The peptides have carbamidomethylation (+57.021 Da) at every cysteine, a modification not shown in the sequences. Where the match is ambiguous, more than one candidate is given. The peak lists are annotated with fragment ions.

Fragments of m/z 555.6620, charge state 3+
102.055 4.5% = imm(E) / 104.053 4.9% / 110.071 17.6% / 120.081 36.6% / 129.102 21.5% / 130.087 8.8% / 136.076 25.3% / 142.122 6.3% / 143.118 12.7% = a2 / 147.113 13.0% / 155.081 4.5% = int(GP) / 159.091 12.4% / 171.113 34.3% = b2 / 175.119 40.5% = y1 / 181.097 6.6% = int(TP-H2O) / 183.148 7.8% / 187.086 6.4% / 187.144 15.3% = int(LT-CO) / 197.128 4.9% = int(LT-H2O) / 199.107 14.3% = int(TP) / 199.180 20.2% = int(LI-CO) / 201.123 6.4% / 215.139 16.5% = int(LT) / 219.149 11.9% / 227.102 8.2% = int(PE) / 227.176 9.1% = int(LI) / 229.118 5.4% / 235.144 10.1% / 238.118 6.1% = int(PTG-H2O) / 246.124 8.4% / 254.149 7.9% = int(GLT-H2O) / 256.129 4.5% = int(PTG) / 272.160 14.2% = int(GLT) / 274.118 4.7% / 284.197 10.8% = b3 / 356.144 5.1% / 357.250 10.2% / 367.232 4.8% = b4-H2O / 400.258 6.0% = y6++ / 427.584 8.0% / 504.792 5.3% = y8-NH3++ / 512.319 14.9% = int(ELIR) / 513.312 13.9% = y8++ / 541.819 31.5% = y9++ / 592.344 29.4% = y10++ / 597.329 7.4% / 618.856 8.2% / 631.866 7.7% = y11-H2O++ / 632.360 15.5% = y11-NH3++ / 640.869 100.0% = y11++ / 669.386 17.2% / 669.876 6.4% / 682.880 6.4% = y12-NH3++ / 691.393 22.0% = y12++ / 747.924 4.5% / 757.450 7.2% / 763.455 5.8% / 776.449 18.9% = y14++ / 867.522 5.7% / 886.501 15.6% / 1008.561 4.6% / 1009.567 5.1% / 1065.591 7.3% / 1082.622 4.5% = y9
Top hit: LGLTPTGPELELIRR (confidence 99%)
Theoretical neutral mass: 1663.9621 Da; Share of listed intensity explained: 61%; Backbone bonds with an ion: 9 of 14; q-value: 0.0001; Protein match: Phosphotransferase (emp-1, V5IP98); Protein's organism: Neurospora crassa; Observed mass: 1663.964 Da; Residues whose order the peaks leave open: P8-E9, L10-R14

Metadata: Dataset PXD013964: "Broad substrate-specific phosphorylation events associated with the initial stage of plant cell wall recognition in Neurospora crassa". Derived from Neurospora crassa. The sample: strain: FGSC 2489; genotype: wild type; medium: Vogel's salts, pre-grown on 2% sucrose; treatment: glucomannodextrins; dose: 2 mM; time: 2 minute. Protein cleavage by trypsin. Acquisition instrument: Q Exactive.